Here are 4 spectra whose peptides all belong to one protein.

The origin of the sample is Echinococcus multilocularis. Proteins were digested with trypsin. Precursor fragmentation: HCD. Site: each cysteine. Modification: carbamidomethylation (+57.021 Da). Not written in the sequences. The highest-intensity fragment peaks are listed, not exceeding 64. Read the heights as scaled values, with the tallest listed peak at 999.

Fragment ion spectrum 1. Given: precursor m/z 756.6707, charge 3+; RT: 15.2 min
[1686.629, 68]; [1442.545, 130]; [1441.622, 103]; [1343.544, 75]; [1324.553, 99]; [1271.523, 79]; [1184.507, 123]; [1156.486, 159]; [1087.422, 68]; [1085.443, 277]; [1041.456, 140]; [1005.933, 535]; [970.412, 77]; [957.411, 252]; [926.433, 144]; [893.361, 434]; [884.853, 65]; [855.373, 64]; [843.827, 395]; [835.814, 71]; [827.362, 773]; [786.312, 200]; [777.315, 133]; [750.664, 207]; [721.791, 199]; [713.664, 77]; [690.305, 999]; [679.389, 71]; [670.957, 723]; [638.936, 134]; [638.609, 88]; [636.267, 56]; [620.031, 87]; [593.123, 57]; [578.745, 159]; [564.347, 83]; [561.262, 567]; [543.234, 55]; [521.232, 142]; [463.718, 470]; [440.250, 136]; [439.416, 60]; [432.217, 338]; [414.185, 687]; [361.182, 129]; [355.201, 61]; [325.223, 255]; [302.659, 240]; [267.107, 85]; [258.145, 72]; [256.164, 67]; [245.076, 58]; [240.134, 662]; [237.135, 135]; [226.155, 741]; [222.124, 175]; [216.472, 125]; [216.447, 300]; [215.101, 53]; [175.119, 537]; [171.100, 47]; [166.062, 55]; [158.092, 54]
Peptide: EKPKVDEGNDDDVHEEAADR
Probability: 0.99
Fragment ions: {"y6+": 690.31, "y7+": 827.36, "internal-KP": 226.16, "y18+++": 670.96, "y7++": 414.19, "b2-H2O+": 240.13, "y5+": 561.26, "y1+": 175.12, "y18++": 1005.93, "y8++": 463.72, "y16++": 893.36, "y15++": 843.83, "y4+": 432.22, "internal-PKV": 325.22, "y17++": 957.41, "p-H2O+++": 750.66, "y14++": 786.31, "y13++": 721.79, "y10++": 578.75, "y10+": 1156.49, "y8+": 926.43, "y9++": 521.23, "y9+": 1041.46, "internal-PKVD": 440.25, "internal-VH": 237.14, "y3+": 361.18, "b12-H2O+": 1324.55, "y17+++": 638.61, "internal-HE": 267.11, "b5-H2O+": 564.35, "b2+": 258.15, "y16-NH3++": 884.85, "internal-DE": 245.08, "y1-NH3+": 158.09, "internal-VD": 215.10}

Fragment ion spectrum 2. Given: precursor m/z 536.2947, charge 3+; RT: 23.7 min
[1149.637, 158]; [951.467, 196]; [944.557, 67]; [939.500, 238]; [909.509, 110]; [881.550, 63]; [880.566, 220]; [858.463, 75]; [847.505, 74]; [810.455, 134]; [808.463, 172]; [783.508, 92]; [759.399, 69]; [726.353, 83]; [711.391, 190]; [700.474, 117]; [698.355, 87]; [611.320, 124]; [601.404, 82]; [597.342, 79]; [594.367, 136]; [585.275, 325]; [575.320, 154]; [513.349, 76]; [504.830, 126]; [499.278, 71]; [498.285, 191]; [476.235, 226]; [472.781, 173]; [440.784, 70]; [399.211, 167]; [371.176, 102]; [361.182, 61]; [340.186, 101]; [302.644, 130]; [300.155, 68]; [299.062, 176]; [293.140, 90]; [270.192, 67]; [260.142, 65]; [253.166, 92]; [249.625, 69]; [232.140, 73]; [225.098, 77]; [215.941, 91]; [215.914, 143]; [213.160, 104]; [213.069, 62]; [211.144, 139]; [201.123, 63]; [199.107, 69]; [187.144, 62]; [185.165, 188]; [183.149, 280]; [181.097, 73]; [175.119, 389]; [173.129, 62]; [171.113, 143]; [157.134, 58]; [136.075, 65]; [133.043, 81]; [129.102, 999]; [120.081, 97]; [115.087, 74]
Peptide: LRPLNVDTISHEGR
Probability: 0.99
Fragment ions: {"y1+": 175.12, "y5+": 585.28, "b7+": 808.46, "b5+": 594.37, "b8+": 909.51, "b2-NH3+": 253.17, "y5++": 293.14, "y6+": 698.36, "y2+": 232.14, "y3++": 181.10, "y4++": 249.63, "b2+": 270.19, "y3+": 361.18}

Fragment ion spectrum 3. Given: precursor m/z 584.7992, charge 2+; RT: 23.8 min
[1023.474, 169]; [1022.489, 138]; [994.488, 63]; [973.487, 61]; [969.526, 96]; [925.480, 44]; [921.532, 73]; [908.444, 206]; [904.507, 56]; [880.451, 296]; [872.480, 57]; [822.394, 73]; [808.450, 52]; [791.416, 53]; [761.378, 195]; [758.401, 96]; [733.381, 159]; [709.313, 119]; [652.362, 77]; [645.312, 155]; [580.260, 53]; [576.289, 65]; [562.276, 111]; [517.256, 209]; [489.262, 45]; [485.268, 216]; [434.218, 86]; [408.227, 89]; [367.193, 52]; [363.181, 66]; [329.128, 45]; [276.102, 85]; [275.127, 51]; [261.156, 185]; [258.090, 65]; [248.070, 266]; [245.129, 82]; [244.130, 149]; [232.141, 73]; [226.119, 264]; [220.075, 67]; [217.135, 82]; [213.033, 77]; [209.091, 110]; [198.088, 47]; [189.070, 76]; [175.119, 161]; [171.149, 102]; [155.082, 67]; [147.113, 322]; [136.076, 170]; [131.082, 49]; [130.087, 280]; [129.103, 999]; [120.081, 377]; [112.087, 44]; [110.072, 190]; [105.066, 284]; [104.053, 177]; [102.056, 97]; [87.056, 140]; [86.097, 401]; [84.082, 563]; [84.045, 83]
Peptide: SCIRPFFNK
Probability: 0.99
Fragment ions: {"y1-H2O+": 129.10, "immonium K-NH3": 84.08, "immonium L/I": 86.10, "immonium F": 120.08, "y1+": 147.11, "a7+": 880.45, "y1-NH3+": 130.09, "b2+": 248.07, "b4+": 517.26, "b7+": 908.44, "b6+": 761.38, "y2+": 261.16, "a6+": 733.38, "y2-NH3+": 244.13, "immonium N": 87.06, "b8+": 1022.49, "y3+": 408.23, "y7+": 921.53, "a2+": 220.08, "p-NH3++": 576.29, "a8+": 994.49, "y7-NH3+": 904.51, "y6-NH3+": 791.42, "y6+": 808.45, "a4+": 489.26, "immonium R-NH3": 112.09}

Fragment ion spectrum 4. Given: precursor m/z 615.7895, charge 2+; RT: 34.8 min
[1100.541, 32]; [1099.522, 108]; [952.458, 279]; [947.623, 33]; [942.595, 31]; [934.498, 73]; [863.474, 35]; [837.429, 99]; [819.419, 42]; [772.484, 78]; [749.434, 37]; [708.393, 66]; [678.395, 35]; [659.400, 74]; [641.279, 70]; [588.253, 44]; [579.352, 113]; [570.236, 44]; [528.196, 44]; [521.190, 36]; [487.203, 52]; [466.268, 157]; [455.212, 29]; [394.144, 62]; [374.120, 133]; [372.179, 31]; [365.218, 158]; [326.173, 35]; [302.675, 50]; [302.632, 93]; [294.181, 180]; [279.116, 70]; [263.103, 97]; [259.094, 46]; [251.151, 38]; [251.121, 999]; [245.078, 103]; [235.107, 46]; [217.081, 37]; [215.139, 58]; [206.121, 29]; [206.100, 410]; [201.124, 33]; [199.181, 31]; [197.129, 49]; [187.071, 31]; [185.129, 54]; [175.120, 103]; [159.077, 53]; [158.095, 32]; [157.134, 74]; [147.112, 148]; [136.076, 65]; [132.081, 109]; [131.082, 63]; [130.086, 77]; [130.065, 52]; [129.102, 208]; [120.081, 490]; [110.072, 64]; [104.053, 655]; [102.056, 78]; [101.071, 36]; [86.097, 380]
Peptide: MFDEELTAFK
Probability: 0.99
Fragment ions: {"a2+": 251.12, "immonium M": 104.05, "immonium F": 120.08, "immonium L/I": 86.10, "y8+": 952.46, "y1-H2O+": 129.10, "y2+": 294.18, "y3+": 365.22, "y4+": 466.27, "y1+": 147.11, "internal-DEE": 374.12, "y5+": 579.35, "y9+": 1099.52, "internal-DE": 245.08, "y7+": 837.43, "internal-FD": 263.10, "immonium E": 102.06, "y1-NH3+": 130.09, "b2+": 279.12, "y6+": 708.39, "b3+": 394.14, "internal-LT": 215.14, "internal-DEEL": 487.20, "internal-LT-H2O": 197.13, "internal-FD-CO": 235.11, "internal-EE": 259.09, "y7-H2O+": 819.42, "internal-DE-CO": 217.08, "internal-FDEE": 521.19, "internal-EEL": 372.18}

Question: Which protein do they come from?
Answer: Hsp90 chaperone protein kinase-targeting subunit (EmuJ_000920400, A0A068YH70).

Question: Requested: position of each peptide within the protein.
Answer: LRPLNVDTISHEGR (108-121), EKPKVDEGNDDDVHEEAADR (133-152), SCIRPFFNK (237-245), MFDEELTAFK (256-265).

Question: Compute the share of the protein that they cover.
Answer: 53 of its 398 residues (13%).